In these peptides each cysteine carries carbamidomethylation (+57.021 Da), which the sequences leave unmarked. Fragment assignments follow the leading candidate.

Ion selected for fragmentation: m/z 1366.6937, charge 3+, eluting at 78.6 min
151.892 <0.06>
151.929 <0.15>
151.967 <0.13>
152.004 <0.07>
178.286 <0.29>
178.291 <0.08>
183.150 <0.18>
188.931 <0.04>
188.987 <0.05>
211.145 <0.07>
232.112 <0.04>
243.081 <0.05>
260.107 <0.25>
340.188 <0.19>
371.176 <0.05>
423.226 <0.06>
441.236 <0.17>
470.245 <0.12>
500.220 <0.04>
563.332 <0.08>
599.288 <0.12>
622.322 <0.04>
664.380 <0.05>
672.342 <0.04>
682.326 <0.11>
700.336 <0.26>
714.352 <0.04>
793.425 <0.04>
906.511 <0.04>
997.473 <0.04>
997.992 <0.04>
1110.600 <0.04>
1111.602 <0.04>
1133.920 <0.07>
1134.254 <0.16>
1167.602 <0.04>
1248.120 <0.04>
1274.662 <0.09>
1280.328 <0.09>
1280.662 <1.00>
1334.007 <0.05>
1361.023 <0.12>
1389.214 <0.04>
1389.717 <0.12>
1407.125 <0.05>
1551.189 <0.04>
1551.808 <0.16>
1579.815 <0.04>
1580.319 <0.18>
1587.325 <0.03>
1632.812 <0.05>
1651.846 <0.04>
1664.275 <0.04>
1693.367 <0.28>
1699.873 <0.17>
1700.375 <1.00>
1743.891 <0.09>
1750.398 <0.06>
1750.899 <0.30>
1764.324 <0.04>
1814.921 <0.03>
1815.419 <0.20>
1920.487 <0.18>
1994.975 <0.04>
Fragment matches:
563.332  y4
664.380  y5 +T
793.425  y6 +E
906.511  y7 +L
1110.600  y9 +GF
1389.214  y24++
1579.815  y28++
1699.873  y30++ +PE[+14.0157]
1750.398  y31++ +T
1814.921  y32++ +E
1280.328  y34+++ +PI
260.107  b2 +VC
470.245  b4 +PI
599.288  b5 +E
700.336  b6 +T
997.473  b9 +PE[+14.0157]G
682.326  b6-H2O
232.112  a2
672.342  a6
1361.023  precursor-NH3+++
340.188  int. PIE
371.176  int. CPI
441.236  int. PIET
500.220  int. CPIE
622.322  int. PE[+14.0157]GPNI
1111.602  y9 isotope
Match: VCPIETPE[+14.0157]GPNIGLINSLSVYAQTNE[+14.0157]YGFLETPYRK
Certainty: low, 40%

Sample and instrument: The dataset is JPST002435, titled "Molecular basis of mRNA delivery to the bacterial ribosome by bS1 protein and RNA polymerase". Taxonomy: Escherichia coli. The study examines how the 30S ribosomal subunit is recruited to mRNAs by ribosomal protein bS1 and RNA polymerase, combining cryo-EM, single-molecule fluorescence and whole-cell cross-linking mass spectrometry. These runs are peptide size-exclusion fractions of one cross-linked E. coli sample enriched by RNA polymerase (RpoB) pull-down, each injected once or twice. Recorded for this sample: fraction: peptide SEC fraction 5. Digestion: trypsin. Spectra were acquired by HCD fragmentation; the instrument was Orbitrap Fusion Lumos.